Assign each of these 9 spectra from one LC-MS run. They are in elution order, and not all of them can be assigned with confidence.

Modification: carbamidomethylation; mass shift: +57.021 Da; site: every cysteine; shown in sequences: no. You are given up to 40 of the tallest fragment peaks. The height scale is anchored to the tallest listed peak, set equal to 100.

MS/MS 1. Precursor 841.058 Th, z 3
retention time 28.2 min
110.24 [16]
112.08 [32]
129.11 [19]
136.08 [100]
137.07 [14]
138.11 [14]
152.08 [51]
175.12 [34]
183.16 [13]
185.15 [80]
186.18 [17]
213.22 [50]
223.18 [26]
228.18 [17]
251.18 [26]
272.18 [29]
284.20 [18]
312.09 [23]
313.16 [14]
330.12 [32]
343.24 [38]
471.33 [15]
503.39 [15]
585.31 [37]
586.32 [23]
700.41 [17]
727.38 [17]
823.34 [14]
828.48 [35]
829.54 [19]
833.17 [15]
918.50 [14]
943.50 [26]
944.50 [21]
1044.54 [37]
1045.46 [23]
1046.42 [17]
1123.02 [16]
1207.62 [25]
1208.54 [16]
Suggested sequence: LVAM[+15.9949]GGIGHTSCLYTDQDNQPAR via the M+1 peak
Estimated probability: 0.90
Matched intensity: 55%
Observed mass: 2520.152 Da (M+1 peak)
Ion assignments: 136.08 immonium Y | 185.15 a2 | 213.22 b2 | 343.24 y3 | 585.31 y5 | 1044.54 y9 | 828.48 y7 | 175.12 y1 | 943.50 y8 | 1207.62 y10 | 829.54 y7 13C | 284.20 b3 | 228.18 y2-H2O | 700.41 y6 | 1208.54 y10 13C | 110.24 immonium H | 471.33 y4

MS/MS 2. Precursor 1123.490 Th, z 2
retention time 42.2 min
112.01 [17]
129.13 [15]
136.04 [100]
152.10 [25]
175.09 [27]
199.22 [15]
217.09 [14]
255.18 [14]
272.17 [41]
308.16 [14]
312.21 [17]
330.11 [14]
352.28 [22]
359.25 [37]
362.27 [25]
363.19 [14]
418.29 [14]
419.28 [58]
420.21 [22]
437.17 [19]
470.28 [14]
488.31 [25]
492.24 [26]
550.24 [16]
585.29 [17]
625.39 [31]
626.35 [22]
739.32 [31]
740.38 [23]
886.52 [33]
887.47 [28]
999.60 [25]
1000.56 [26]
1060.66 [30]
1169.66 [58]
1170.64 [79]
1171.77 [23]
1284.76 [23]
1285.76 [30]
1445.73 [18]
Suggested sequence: ESYGMYACN[+0.9840]GILFNHESPR
Estimated probability: 0.95
Matched intensity: 61%
Observed mass: 2244.965 Da
Ion assignments: 136.04 immonium Y | 1169.66 y10 | 419.28 b4-H2O | 272.17 y2 | 359.25 y3 | 886.52 y7 | 625.39 y5 | 739.32 y6 | 175.09 y1 | 362.27 b3-H2O | 999.60 y8 | 488.31 y4 | 1284.76 y11 | 420.21 b4-H2O 13C | 352.28 a3 | 437.17 b4 | 585.29 y10++ | 550.24 b5-H2O | 199.22 b2-H2O | 217.09 b2 | 470.28 y4-H2O | 255.18 y2-NH3

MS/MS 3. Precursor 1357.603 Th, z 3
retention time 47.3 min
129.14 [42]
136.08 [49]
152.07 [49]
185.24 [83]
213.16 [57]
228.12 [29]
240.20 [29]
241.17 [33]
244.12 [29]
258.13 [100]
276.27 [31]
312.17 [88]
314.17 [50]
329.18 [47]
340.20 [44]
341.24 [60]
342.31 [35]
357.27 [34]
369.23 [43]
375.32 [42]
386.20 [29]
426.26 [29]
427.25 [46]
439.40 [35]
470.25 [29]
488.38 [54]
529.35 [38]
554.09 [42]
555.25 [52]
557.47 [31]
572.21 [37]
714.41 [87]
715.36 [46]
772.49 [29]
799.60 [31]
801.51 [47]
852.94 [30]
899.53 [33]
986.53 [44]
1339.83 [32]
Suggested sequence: LVQEAGADMIECNFSCPQMTSHAM[+15.9949]GSDVGQSPELVEK via the M+2 peak
Estimated probability: 0.35
Close rivals: LVQEAGADM[+15.9949]IECNFSCPQMTSHAMGSDVGQSPELVEK via the M+2 peak (confidence 0.25); LVQEAGADMIECNFSCPQM[+15.9949]TSHAMGSDVGQSPELVEK via the M+2 peak (confidence 0.25)
The site of the modification is ambiguous.
Observed mass: 4069.787 Da (M+2 peak)
Ion assignments for the first candidate: 714.41 y6 | 185.24 a2 | 341.24 b3 | 213.16 b2 | 488.38 y4 | 801.51 y7 | 715.36 y6 13C | 986.53 y9 | 129.14 y1-H2O | 375.32 y3 | 276.27 y2 | 470.25 b4

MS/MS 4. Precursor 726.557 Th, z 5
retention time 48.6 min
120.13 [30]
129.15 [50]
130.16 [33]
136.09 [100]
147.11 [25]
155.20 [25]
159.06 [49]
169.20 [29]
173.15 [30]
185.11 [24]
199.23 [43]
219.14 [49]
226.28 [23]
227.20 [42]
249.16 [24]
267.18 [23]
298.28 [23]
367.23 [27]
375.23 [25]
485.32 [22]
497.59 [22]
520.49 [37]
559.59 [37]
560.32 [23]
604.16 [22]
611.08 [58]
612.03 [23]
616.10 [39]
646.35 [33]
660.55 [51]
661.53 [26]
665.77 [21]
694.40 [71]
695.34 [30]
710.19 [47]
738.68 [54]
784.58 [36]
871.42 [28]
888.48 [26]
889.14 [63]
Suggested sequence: IIAVGHQHHLNVVGWNPGPALSVSM[+15.9949]GDMPDDGYK via the M+1 peak
Estimated probability: 0.55
Close rivals: IIAVGHQHHLNVVGWNPGPALSVSMGDM[+15.9949]PDDGYK via the M+1 peak (confidence 0.30); something else (confidence 0.15)
The site of the modification is ambiguous.
Observed mass: 3627.749 Da (M+1 peak)
Ion assignments for the first candidate: 136.09 immonium Y | 694.40 y6 | 611.08 b11++ | 738.68 b14++ | 660.55 b12++ | 129.15 y1-H2O | 159.06 immonium W | 710.19 b13++ | 199.23 a2 | 227.20 b2 | 695.34 y6 13C | 367.23 y3 | 888.48 b16++ | 147.11 y1 | 298.28 b3 | 497.59 b9++ | 665.77 y12++

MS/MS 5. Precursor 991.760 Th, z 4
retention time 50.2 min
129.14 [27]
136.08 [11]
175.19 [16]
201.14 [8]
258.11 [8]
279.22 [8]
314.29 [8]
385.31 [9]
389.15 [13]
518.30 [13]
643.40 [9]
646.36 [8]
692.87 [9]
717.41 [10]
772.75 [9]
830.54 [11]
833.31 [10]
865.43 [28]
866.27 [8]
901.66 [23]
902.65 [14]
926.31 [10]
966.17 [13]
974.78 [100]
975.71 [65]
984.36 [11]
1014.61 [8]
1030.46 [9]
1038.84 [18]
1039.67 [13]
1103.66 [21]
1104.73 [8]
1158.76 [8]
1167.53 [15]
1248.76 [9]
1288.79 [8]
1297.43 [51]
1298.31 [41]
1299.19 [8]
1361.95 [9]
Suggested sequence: KTSSLSILAIAGVEPYQEKPGEEYMN[+0.9840]EAQLAHFRR
Estimated probability: 0.50
Close rivals: KTSSLSILAIAGVEPYQEKPGEEYMNEAQ[+0.9840]LAHFRR (confidence 0.20); KTSSLSILAIAGVEPYQEKPGEEYMNEAQLAHFRR via the M+1 peak (confidence 0.10); something else (confidence 0.20)
Observed mass: 3963.011 Da
Ion assignments for the first candidate: 974.78 y16++ | 1297.43 y21++ | 901.66 b9 | 1103.66 y18++ | 1038.84 y17++ | 175.19 y1 | 1167.53 y19++ | 902.65 b9 13C | 984.36 y25+++ | 830.54 b8 | 136.08 immonium Y | 833.31 y20+++ or y13++ | 717.41 b7 | 1361.95 b25++ | 1288.79 y21-H2O++ | 1014.61 b10 | 1158.76 y19-H2O++ | 314.29 y2-NH3

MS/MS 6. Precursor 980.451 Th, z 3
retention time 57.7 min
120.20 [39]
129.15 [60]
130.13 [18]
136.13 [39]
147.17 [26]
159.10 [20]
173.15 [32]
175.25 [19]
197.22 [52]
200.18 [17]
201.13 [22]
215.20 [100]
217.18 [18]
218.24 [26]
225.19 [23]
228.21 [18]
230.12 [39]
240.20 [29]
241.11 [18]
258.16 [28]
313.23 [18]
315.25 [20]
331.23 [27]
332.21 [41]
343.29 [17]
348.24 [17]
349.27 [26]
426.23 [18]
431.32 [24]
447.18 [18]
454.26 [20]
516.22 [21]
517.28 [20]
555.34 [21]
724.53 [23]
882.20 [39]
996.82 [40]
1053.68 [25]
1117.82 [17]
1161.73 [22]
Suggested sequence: EIGNGFSELN[+0.9840]DAEDQAERFQEQVNAK
Estimated probability: 0.35
Close rivals: EIGNGFSELNDAEDQAERFQEQ[+0.9840]VNAK (confidence 0.20); EIGNGFSELNDAEDQ[+0.9840]AERFQEQVNAK (confidence 0.10); EIGNGFSELNDAEDQAERFQ[+0.9840]EQVNAK (confidence 0.10); something else (confidence 0.25)
The site of the modification is ambiguous.
Observed mass: 2938.331 Da
Ion assignments for the first candidate: 215.20 a2 | 129.15 y1-H2O | 332.21 y3 | 996.82 y17++ | 120.20 immonium F | 882.20 y15++ | 218.24 y2 | 147.17 y1 | 1053.68 y18++ or b19-H2O++ | 431.32 y4 | 724.53 y12++ | 225.19 b2-H2O | 201.13 y2-NH3 | 1161.73 y20++ | 315.25 y3-NH3 | 454.26 b5-NH3 | 200.18 y2-H2O | 1117.82 b20-H2O++ or y19++

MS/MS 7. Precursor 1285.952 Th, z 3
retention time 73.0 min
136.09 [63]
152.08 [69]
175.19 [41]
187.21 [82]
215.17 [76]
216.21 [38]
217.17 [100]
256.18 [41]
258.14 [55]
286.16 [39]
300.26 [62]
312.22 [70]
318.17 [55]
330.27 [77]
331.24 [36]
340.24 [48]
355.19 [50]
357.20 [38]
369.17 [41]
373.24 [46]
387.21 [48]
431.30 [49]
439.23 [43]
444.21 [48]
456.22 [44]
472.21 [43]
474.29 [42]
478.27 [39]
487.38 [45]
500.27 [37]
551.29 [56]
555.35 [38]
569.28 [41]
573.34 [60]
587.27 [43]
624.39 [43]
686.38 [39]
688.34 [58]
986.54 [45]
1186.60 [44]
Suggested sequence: ITDTSSVFNTDLLYTIELGHGLNVAECMAHSAM[+15.9949]AR via the M+2 peak
Estimated probability: 0.45
Close rivals: something else (confidence 0.55)
Observed mass: 3854.834 Da (M+2 peak)
Ion assignments: 187.21 a2 | 330.27 b3 | 215.17 b2 | 312.22 b3-H2O | 136.09 immonium Y | 688.34 y6 | 551.29 y5 | 431.30 b4 | 587.27 b6-H2O | 175.19 y1 | 686.38 b7-H2O | 500.27 b5-H2O

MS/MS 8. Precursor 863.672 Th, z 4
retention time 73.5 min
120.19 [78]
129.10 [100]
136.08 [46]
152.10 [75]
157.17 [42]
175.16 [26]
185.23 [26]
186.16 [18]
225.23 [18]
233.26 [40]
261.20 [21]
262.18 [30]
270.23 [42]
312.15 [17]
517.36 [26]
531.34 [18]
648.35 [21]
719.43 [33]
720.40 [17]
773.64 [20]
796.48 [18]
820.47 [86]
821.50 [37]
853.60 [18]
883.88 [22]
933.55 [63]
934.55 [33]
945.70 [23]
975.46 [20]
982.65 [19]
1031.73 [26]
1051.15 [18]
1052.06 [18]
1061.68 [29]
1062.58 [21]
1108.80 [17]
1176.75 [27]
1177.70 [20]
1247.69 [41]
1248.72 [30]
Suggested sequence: GVLFNSGEFN[+0.9840]GLDHEAAFNAIADKLTAMGVGER
Estimated probability: 0.60
Close rivals: GVLFN[+0.9840]SGEFNGLDHEAAFNAIADKLTAMGVGER (confidence 0.25); GVLFNSGEFNGLDHEAAFNAIADKLTAMGVGER via the M+1 peak (confidence 0.05)
Observed mass: 3450.659 Da
Ion assignments for the first candidate: 129.10 a2 | 820.47 y8 | 120.19 immonium F | 933.55 y9 | 157.17 b2 | 270.23 b3 | 1247.69 y12 | 821.50 y8 13C | 719.43 y7 | 934.55 y9 13C | 1248.72 y12 13C | 1061.68 y10 | 1176.75 y11 | 517.36 y5 | 175.16 y1 | 945.70 y27+++ or b18-NH3++ | 883.88 y25+++ | 648.35 y6 | 1062.58 y10 13C | 1177.70 y11 13C | 773.64 y15++ | 982.65 y19++ | 1051.15 y20++ | 796.48 y23+++ | 531.34 b5 | 1108.80 y21++ | 720.40 y7 13C

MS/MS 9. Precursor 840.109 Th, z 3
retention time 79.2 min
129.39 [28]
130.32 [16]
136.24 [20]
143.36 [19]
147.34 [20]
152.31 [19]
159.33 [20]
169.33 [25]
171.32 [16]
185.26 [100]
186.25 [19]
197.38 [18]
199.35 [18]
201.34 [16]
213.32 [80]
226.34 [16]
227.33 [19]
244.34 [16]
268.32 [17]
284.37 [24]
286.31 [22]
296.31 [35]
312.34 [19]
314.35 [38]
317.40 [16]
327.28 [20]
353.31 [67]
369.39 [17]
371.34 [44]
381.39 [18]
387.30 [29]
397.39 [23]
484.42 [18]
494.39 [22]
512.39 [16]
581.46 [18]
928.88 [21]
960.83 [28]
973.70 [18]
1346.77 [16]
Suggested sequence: [+26.0157]-DATGIDPVSLIAFDKVVM[+15.9949]TADAVK
Estimated probability: 0.40
Close rivals: something else (confidence 0.60)
Observed mass: 2517.305 Da
Ion assignments: 185.26 a2 | 213.32 b2 | 353.31 b4-H2O | 371.34 b4 | 314.35 b3 | 296.31 b3-H2O | 129.39 y1-H2O | 960.83 y18++ | 286.31 a3 | 147.34 y1 | 159.33 y3++ | 484.42 b5 | 581.46 b6-H2O or b12-H2O++ | 317.40 y3

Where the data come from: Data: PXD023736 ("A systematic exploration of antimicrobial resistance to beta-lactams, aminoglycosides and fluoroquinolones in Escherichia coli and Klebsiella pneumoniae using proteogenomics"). Derived from Escherichia coli. Recorded for this sample: material: cell pellet; medium: Mueller-Hinton II broth; time: overnight culture. Digest: trypsin. Instrument: Orbitrap Fusion Lumos; fragmentation: HCD. MS2 resolution: low (0.5 m/z tolerance).